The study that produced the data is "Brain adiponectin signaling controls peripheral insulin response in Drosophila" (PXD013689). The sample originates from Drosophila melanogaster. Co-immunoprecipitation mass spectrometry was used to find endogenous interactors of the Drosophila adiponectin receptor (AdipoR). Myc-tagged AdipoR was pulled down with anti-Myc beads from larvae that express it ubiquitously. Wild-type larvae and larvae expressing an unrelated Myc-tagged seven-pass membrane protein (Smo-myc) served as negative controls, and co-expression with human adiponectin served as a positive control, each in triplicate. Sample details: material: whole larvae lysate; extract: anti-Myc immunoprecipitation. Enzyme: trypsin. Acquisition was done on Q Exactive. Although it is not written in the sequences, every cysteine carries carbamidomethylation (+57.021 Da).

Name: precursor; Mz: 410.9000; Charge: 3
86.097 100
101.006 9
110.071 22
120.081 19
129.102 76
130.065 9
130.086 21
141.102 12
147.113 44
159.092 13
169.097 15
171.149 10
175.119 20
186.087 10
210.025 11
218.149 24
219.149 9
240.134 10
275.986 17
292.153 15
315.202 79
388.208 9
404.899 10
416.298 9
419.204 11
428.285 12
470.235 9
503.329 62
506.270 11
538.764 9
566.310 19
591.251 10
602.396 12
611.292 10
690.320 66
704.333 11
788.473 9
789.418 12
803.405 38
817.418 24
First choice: VFRN[+0.9840]GDLLPAK
Conf.: 0.95
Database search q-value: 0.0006
Fragment ions: 86.10 Imm-L/I, 120.08 Imm-F, 129.10 y1-H2O, 130.09 y1-NH3, 141.10 internal PA-CO, 147.11 y1, 169.10 internal PA, 218.15 y2, 219.15 a2, 315.20 y3, 404.90 parent-H2O+++, 419.20 internal FRN[+0.9840], 428.29 y4, 566.31 y10++, 690.32 b6, 803.41 b7